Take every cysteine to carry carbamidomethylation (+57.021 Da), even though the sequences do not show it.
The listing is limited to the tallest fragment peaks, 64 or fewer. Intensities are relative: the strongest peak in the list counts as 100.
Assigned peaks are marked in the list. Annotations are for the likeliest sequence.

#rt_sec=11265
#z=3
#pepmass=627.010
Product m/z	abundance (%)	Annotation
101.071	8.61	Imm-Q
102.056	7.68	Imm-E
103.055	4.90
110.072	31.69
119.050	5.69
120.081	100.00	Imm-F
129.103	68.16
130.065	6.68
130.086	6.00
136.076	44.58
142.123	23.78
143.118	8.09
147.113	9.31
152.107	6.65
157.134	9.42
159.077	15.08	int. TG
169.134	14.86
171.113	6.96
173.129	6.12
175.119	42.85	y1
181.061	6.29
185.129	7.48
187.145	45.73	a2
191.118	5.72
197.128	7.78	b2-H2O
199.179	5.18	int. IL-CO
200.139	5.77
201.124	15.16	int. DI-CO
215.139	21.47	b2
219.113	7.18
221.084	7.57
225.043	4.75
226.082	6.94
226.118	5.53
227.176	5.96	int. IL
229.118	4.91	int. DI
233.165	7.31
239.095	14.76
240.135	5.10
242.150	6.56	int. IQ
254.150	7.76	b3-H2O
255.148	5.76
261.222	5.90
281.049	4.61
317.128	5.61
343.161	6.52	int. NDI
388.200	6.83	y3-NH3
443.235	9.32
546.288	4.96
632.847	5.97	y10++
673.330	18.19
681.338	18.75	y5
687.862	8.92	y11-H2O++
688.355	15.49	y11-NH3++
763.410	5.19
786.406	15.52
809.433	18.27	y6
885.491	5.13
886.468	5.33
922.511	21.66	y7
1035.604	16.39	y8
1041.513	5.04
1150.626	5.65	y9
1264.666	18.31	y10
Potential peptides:
- LTGTIQNDILKEFMVR with an M+1 precursor (probable, 90%)
Mods: none | Explained intensity: 51% | Taxon: Homo sapiens | Measured neutral mass: 1878.008 Da (M+1 peak) | Order taken from the database: L1-T2, G3-Q6, E12-V15

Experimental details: Sample source (organism): Homo sapiens. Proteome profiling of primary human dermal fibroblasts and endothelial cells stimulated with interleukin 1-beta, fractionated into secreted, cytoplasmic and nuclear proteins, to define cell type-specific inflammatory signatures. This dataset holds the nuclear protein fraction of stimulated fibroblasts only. Conditions of this sample: material: fibroblast cells; treatment: interleukin 1-beta; extract: nuclear protein fraction; method: data-dependent LC-MS/MS, Q Exactive, label-free. The protease used was trypsin. Precursor fragmentation: HCD.